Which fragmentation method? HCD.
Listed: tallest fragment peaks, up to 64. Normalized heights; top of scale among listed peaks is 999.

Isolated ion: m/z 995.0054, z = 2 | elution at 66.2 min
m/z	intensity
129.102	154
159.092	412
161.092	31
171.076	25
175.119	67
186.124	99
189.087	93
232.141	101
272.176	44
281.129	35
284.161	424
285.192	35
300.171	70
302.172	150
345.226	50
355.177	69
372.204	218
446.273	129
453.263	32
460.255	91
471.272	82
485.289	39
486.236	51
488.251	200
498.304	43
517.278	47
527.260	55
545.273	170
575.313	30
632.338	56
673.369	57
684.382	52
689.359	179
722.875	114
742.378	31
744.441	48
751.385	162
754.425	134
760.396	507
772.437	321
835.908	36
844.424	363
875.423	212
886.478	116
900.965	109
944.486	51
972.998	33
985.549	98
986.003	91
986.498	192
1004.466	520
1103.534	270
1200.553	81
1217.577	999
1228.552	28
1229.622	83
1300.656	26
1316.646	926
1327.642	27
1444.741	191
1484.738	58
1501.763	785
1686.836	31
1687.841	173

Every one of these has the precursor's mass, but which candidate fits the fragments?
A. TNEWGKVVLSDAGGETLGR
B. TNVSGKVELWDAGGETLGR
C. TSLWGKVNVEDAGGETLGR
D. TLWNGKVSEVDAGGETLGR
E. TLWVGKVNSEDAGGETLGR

C - TSLWGKVNVEDAGGETLGR. Per candidate, the matched b and y ions number 12 for A, 12 for B, 31 for C, 14 for D and 14 for E.

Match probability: 0.99
Peak identities: [(175.119, "y1"), (232.141, "y2"), (345.226, "y3"), (446.273, "y4"), (575.313, "y5"), (632.338, "y6"), (689.359, "y7"), (760.396, "y8"), (875.423, "y9"), (1004.466, "y10"), (1103.534, "y11"), (1217.577, "y12"), (1316.646, "y13"), (1444.741, "y14"), (722.875, "y14++"), (1501.763, "y15"), (751.385, "y15++"), (1687.841, "y16"), (844.424, "y16++"), (900.965, "y17++"), (944.486, "y18++"), (189.087, "b2"), (302.172, "b3"), (488.251, "b4"), (545.273, "b5"), (673.369, "b6"), (772.437, "b7"), (886.478, "b8"), (985.549, "b9"), (1229.622, "b11"), (1300.656, "b12"), (1200.553, "y12-NH3"), (1484.738, "y15-NH3"), (835.908, "y16-NH3++"), (171.076, "b2-H2O"), (284.161, "b3-H2O"), (527.260, "b5-H2O"), (754.425, "b7-H2O"), (161.092, "a2"), (460.255, "a4"), (517.278, "a5"), (744.441, "a7"), (986.003, "prec-H2O++"), (986.498, "prec-NH3++"), (186.124, "GK internal"), (272.176, "LW-CO internal"), (285.192, "GKV internal"), (300.171, "LW internal"), (372.204, "WGK internal"), (471.272, "WGKV internal"), (485.289, "LWGK internal"), (159.092, "imm(W)")]